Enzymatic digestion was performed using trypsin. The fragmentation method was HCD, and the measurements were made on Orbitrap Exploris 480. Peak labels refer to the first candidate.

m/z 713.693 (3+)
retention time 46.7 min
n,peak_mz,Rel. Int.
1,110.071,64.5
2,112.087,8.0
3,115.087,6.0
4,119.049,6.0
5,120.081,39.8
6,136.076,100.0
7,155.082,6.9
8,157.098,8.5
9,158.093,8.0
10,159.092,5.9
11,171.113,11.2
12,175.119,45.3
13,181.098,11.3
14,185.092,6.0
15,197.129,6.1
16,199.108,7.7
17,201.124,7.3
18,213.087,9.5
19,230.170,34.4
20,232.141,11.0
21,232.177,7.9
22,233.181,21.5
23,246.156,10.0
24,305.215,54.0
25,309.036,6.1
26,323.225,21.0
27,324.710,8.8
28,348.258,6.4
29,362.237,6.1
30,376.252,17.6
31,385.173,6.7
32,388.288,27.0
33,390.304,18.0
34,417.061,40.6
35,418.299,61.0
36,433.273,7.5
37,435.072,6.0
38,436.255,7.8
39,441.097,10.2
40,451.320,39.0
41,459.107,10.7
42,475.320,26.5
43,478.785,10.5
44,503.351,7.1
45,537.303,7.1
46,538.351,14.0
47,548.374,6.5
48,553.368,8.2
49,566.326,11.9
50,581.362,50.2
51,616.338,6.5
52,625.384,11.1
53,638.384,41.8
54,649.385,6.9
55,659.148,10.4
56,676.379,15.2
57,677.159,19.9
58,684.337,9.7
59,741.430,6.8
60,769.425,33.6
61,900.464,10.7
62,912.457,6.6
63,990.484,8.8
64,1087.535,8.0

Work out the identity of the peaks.
y1 +K[+304.2071] (451.320); y2 +S (538.351); y3 +S (625.384); y6 +GDD (912.457); b1 +[+304.2071]-A (376.252); b2 +V (475.320); b3 +Y (638.384); b4 +M (769.425); b5 +M (900.464); a1 (348.258); a4 (741.430); PTEG internal (385.173); imm Y (136.076); whole tag (305.215)

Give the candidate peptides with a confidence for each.
[+304.2071]-AVYMMPTEGDDSSK[+304.2071]
Certainty: 0.99
Also possible: nothing close

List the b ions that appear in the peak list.
b1, b2, b3, b4 and b5.

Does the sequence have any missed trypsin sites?
Missed sites: 0.